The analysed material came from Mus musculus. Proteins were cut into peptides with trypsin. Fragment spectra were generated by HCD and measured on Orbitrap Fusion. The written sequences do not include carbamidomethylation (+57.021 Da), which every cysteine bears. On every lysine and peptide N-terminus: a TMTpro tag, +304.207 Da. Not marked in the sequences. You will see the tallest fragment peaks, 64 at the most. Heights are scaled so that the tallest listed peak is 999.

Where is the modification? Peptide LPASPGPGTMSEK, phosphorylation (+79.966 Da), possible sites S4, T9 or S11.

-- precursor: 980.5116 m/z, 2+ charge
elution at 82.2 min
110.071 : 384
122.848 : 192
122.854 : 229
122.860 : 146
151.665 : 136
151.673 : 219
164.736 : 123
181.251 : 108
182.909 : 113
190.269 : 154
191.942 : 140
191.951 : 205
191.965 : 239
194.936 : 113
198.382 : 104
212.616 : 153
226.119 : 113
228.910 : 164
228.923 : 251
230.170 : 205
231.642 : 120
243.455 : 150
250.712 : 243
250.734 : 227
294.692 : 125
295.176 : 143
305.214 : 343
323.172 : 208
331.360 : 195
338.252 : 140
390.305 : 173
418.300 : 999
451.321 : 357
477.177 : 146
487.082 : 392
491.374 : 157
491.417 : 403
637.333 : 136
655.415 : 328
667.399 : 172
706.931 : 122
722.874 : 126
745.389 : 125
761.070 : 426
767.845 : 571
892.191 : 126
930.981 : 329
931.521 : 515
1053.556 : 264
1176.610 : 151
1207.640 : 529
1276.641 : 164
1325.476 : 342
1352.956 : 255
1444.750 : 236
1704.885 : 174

Localized to S4: LPAS[+79.9663]PGPGTMSEK. Evidence: y7 at 1053.556 and y9 at 1207.640. Fits S4. Does not fit T9. It is S4, and not S11, that fits y3 at 667.399, y7 at 1053.556 and y9 at 1207.640.

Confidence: very strong
Explained peaks: 305.214 cleaved tag | 390.305 a1 | 418.300 b1 | 451.321 y1 | 655.415 b4-H3PO4 | 667.399 y3 | 722.874 y12-H3PO4^2 | 931.521 prec-H3PO4^2 | 1053.556 y7 | 1207.640 y9 | 1276.641 y10-H3PO4 | 1444.750 y12-H3PO4